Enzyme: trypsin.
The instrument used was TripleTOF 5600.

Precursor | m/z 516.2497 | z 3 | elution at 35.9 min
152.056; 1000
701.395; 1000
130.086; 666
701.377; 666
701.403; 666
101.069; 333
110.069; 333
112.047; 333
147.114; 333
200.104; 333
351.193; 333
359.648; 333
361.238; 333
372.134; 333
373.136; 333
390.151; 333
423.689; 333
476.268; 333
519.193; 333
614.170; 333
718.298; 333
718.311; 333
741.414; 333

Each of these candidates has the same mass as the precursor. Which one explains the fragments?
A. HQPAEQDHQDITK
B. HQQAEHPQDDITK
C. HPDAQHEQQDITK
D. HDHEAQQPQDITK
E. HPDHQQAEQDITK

D.

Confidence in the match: 0.99
What each peak is: 101.069 Q immonium; 110.069 H immonium; 130.086 y1-17; 147.114 y1; 200.104 int. AQ; 351.193 y6(2+); 359.648 b6(2+); 361.238 y3; 372.134 b3-18; 390.151 b3; 476.268 y4; 519.193 b4; 701.377 y6; 718.298 b6